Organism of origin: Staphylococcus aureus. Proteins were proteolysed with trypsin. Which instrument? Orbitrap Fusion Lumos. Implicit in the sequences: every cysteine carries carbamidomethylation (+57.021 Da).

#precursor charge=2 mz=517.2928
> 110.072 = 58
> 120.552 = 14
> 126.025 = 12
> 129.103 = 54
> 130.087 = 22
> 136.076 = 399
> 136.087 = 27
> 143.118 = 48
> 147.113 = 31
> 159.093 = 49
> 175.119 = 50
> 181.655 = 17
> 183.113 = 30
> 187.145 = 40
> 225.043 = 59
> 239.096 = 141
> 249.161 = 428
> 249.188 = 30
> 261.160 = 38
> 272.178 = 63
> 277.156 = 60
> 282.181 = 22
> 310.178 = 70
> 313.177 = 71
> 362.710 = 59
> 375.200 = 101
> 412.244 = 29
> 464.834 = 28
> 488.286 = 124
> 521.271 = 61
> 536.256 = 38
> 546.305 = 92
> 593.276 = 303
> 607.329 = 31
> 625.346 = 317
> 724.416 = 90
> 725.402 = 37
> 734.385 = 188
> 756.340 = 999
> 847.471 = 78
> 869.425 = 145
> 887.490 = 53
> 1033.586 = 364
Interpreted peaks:
| m/z | ion |
|---|---|
| 147.113 | y_1 |
| 261.160 | y_3 |
| 375.200 | y_4 |
| 488.286 | y_5 |
| 625.346 | y_6 |
| 313.177 | y_6(2+) |
| 724.416 | y_7 |
| 362.710 | y_7(2+) |
| 412.244 | y_8(2+) |
| 310.178 | b_3 |
| 546.305 | b_5 |
| 129.103 | y_1-H2O |
| 130.087 | y_1-NH3 |
| 183.113 | a_2 |
| 282.181 | a_3 |
| 1033.586 | p |
| 110.072 | immonium H |
Likeliest peptide: [Gln->pyro-Glu]-QVVVHINGGK, probability 99%
Precursor error: -0.6 ppm | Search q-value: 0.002 | Protein match: Small ribosomal subunit protein bS1 (rpsA, Q99U14) | Order not shown by the fragments: Q1-V2